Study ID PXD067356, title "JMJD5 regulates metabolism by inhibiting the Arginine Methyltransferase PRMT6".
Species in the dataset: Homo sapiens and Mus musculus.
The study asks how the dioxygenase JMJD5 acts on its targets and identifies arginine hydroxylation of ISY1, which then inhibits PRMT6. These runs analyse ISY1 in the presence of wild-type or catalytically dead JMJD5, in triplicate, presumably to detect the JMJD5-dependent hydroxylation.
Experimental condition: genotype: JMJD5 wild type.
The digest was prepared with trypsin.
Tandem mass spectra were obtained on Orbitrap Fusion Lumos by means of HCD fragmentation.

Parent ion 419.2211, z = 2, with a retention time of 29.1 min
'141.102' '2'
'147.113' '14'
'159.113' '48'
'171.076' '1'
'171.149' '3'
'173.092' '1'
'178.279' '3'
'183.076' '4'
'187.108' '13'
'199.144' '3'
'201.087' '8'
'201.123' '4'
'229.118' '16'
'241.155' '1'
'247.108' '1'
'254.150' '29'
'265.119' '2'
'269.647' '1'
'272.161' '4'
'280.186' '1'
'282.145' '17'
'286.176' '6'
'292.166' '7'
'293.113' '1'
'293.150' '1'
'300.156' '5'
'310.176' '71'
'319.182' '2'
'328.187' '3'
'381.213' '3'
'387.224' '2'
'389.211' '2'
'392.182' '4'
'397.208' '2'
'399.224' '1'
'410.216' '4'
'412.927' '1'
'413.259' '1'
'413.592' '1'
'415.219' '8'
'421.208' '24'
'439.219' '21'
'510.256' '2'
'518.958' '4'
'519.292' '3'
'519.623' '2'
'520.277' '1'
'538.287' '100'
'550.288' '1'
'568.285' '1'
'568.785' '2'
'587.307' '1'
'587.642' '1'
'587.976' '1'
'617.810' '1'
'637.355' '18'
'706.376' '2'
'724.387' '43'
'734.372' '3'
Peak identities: y1 = 147.113, y2 = 310.176, y3 = 439.219, y4 = 538.287, y4++ = 269.647, y5 = 637.355, y5++ = 319.182, y6 = 724.387, b2 = 201.087, b3 = 300.156, b4 = 399.224, y2-H2O = 292.166, y2-NH3 = 293.150, y3-H2O = 421.208, y4-H2O = 520.277, y6-H2O = 706.376, b2-H2O = 183.076, b3-H2O = 282.145, b4-H2O = 381.213, b5-H2O = 510.256, a2 = 173.092, a3 = 272.161, precursor-H2O++ = 410.216, internal-SV-CO = 159.113, internal-VV-CO = 171.149, internal-SV = 187.108, internal-VV = 199.144, internal-VE-CO = 201.123, internal-VE = 229.118, internal-EY-CO = 265.119, internal-SVV = 286.176, internal-EY = 293.113, internal-VVE = 328.187, internal-VEY = 392.182, internal-SVVE = 415.219
Plausible peptides:
  [Acetyl]-ASVVEYK | 99%
Modifications: acetylation on the N-terminus | Elemental formula: C38H60N8O13 | Error: -0.4 ppm | Matched intensity: 87% | Cleavages seen: 6 of 6 | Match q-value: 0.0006 | From protein: Isoform ATE1-3 of Arginyl-tRNA--protein transferase 1 (Ate1, Q9Z2A5-3) | Residues: 2-8 | Order taken from the database: none